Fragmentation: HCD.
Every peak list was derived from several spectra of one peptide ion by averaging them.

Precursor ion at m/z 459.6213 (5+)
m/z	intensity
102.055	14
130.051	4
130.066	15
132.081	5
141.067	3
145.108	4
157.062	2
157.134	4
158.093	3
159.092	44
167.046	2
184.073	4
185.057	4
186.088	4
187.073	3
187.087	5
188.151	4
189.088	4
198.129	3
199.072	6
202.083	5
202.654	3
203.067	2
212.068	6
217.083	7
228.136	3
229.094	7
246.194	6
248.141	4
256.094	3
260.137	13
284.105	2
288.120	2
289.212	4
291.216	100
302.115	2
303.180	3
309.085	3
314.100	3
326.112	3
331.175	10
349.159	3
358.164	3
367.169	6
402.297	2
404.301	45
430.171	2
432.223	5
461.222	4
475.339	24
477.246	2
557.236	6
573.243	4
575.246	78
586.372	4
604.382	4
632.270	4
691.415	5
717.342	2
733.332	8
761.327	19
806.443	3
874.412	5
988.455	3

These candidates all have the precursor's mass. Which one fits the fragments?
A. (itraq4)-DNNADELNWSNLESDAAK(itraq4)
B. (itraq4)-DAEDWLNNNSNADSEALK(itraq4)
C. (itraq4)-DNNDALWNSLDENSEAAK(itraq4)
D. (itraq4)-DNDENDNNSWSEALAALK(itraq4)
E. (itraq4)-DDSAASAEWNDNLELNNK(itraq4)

Best fit: B

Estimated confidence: 0.99
What each peak is: 291.216: y1+, 404.301: y2+, 202.654: y2++, 475.339: y3+, 604.382: y4+, 691.415: y5+, 806.443: y6+, 260.137: b1+, 331.175: b2+, 575.246: b4+, 761.327: b5+, 874.412: b6+, 988.455: b7+, 586.372: y4-H2O+, 557.236: b4-H2O+, 303.180: a2+, 432.223: a3+, 733.332: a5+, 158.093: internal NA-CO, 184.073: internal NS-H2O, 185.057: internal DS-H2O, 186.088: internal NA, 187.073: internal AD, 189.088: internal SE-CO, 199.072: internal SE-H2O, 202.083: internal NS, 203.067: internal DS, 217.083: internal SE, 228.136: internal LN, 229.094: internal NN, 288.120: internal SEA, 302.115: internal DW, 430.171: internal NNNS, 102.055: Imm-E, 159.092: Imm-W, 145.108: intact tag